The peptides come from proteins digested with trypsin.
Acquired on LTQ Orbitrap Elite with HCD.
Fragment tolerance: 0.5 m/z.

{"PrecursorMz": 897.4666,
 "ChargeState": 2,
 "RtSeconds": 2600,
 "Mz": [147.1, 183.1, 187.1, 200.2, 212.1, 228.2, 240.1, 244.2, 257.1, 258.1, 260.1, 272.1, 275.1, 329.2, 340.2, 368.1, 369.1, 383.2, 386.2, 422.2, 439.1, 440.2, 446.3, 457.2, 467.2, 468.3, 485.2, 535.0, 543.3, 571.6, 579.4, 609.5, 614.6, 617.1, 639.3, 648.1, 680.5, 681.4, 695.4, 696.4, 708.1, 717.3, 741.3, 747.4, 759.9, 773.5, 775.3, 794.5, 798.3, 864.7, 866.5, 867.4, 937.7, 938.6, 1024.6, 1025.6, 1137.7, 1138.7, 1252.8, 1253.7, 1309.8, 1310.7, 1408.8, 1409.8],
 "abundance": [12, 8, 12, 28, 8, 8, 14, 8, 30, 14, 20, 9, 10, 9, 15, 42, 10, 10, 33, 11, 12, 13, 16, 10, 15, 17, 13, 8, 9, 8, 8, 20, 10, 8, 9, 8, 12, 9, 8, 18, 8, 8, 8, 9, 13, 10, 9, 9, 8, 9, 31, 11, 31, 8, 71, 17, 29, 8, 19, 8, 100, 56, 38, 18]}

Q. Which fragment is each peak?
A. y1 (147.1) | y2 (260.1) | y4 (446.3) | y5 (609.5) | y6 (696.4) | y8 (866.5) | y9 (937.7) | y10 (1024.6) | y11 (1137.7) | y12 (1252.8) | y13 (1309.8) | y14 (1408.8) | b2 (187.1) | b4 (386.2) | b5 (485.2) | b3-H2O (240.1) | b4-H2O (368.1) | b5-H2O (467.2) | b5-NH3 (468.3) | b7-H2O (639.3) | a5 (457.2) | y8 isotope (867.4) | y9 isotope (938.6) | y10 isotope (1025.6) | y11 isotope (1138.7) | y12 isotope (1253.7) | y13 isotope (1310.7) | y14 isotope (1409.8)

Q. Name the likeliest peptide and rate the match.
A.
#1 EGAQVGDISAGLSYSVIK	0.99